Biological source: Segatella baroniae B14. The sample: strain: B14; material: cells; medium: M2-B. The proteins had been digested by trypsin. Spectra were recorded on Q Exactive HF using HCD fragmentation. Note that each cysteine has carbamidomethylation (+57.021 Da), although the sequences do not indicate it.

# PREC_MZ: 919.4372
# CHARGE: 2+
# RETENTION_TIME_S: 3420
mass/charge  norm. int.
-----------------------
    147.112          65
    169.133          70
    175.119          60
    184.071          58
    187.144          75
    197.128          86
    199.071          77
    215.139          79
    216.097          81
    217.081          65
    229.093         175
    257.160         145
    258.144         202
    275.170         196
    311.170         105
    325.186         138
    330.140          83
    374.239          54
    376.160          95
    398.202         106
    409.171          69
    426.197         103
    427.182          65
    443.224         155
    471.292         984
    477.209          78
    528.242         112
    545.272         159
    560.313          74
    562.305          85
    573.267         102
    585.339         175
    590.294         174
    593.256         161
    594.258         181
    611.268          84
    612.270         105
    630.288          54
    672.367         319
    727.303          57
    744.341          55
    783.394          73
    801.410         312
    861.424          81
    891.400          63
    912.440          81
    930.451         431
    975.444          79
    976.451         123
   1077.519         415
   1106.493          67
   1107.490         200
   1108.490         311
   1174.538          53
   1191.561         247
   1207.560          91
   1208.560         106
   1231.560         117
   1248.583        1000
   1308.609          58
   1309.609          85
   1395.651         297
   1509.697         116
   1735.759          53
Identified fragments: y1 (147.112); y2 (275.170); y3 (374.239); y4 (471.292); y5 (585.339); y6 (672.367); y7 (801.410); y8 (930.451); y9 (1077.519); y10 (1191.561); y11 (1248.583); y12 (1395.651); y13 (1509.697); b2 (215.139); b4 (443.224); b5 (590.294); y2-H2O (257.160); y2-NH3 (258.144); y7-H2O (783.394); y8-H2O (912.440); y10-NH3 (1174.538); y11-NH3 (1231.560); b2-H2O (197.128); b3-H2O (311.170); b4-NH3 (426.197); b5-NH3 (573.267); b6-NH3 (630.288); b8-NH3 (891.400); a2 (187.144); int. ES-H2O (199.071); int. TN (216.097); int. ES (217.081); int. NN (229.093); int. PVQ (325.186); int. TNN (330.140); int. NNF (376.160); int. SNPV (398.202); int. TNNF (477.209)
First choice: LTNNFGNFEESNPVQK, 99%
Formula: C80H120N22O28 | Matched intensity: 73% | Protein: Lipoprotein (PBR_2584, D8DYT9) | Position in protein: 29-44 | Order taken from the database: L1-T2